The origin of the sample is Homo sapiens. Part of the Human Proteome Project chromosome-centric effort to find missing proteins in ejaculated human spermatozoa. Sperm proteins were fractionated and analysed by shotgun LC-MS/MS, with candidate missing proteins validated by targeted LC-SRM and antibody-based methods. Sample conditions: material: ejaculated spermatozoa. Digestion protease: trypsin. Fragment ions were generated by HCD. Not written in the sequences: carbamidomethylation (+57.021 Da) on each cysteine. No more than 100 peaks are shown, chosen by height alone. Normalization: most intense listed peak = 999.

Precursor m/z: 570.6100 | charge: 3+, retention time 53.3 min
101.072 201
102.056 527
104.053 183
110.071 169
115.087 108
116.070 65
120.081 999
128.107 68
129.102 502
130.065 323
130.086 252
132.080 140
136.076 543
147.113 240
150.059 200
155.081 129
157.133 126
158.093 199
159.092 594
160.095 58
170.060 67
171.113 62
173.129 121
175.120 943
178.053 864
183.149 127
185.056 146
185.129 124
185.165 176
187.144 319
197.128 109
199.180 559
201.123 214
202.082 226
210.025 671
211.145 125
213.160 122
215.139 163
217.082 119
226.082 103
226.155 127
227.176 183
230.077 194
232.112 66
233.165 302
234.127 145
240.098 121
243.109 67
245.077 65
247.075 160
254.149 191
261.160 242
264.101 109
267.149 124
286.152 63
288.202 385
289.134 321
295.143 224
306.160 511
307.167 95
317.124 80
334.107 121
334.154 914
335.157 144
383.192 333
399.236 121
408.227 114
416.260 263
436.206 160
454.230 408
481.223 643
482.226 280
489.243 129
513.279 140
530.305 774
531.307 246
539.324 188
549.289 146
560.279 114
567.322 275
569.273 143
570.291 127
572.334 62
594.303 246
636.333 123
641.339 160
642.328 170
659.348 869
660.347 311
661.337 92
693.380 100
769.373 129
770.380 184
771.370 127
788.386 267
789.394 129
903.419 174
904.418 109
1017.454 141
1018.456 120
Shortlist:
  WFFLVNDEENQIR (fairly high)
Mods: none | Monoisotopic mass: 1708.8209 Da | From protein: Hydrocephalus-inducing protein homolog (HYDIN, Q4G0P3) | Position in protein: 1203-1215 | Precursor neutral mass: 1708.808 Da | Order taken from the database: W1-F2
Peak annotations: 101.072 is Q immonium, 102.056 is E immonium, 120.081 is F immonium, 158.093 is y1-NH3, 159.092 is W immonium, 160.095 is W immonium isotope, 175.120 is y1, 288.202 is y2, 306.160 is a2, 334.154 is b2, 335.157 is b2 isotope, 399.236 is y3-NH3, 408.227 is int FFL, 416.260 is y3, 481.223 is b3, 482.226 is b3 isotope, 513.279 is y4-NH3, 530.305 is y4, 531.307 is y4 isotope, 594.303 is b4, 641.339 is y5-H2O, 642.328 is y5-NH3, 659.348 is y5, 660.347 is y5 isotope, 693.380 is b5, 770.380 is y6-H2O, 771.370 is y6-NH3, 788.386 is y6, 789.394 is y6 isotope, 903.419 is y7, 904.418 is y7 isotope, 1017.454 is y8, 1018.456 is y8 isotope